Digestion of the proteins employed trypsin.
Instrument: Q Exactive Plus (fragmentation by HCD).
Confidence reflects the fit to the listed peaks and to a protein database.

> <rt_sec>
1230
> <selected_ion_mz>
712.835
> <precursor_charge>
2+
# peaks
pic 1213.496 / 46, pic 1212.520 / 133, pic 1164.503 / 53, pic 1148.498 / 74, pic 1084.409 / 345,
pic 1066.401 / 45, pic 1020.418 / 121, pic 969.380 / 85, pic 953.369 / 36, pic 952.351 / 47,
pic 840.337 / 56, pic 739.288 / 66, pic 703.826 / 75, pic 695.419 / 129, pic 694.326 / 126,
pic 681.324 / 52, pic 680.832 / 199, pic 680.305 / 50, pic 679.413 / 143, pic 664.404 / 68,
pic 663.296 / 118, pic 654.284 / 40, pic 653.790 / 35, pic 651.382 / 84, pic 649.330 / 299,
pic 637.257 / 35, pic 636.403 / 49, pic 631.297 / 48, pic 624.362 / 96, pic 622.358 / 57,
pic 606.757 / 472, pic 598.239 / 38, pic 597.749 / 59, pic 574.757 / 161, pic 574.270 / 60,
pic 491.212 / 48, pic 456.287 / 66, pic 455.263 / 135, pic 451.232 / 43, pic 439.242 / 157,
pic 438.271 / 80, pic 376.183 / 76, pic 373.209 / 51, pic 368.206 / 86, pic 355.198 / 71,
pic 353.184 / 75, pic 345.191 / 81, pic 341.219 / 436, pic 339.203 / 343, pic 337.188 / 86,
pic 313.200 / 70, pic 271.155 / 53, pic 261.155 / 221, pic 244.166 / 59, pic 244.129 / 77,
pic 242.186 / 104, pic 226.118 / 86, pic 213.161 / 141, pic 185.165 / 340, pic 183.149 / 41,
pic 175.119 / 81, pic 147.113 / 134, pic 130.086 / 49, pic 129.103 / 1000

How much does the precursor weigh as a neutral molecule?
That works out to 1423.655 Da: (m/z − 1.00728) × 2.

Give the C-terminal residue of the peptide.
Lysine, i.e. K.

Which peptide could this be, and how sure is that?
VLKDETTM[+15.9949]DDNK
Match confidence: 99%
Lower-ranked matches: none found

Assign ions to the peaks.
y1-H2O 129.103 | y10 2+ 606.757 | y9 1084.409 | a2 185.165 | y2 261.155 | precursor-CH4SO 2+ 680.832 | y10-CH4SO 2+ 574.757 | b2 213.161 | y1 147.113 | y10 1212.520 | y9-CH4SO 1020.418 | y11 2+ 663.296 | y8 969.380 | b4-H2O 438.271 | y2-NH3 244.129 | y3 376.183 | precursor-H2O 2+ 703.826 | y6 739.288 | b4 456.287 | y10-H2O 2+ 597.749 | y7 840.337 | b10 1164.503 | y1-NH3 130.086 | y4 491.212 | y11-CH4SO 2+ 631.297 | y8-NH3 952.351 | y9-H2O 1066.401 | y11-H2O 2+ 654.284 | y10-NH3 2+ 598.239

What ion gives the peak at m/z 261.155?
The peak at m/z 261.155 is assigned to y2, which represents the last 2 residues (NK), charge 1+.

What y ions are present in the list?
y1, y2, y3, y4, y6, y7, y8, y9, y10 and y11.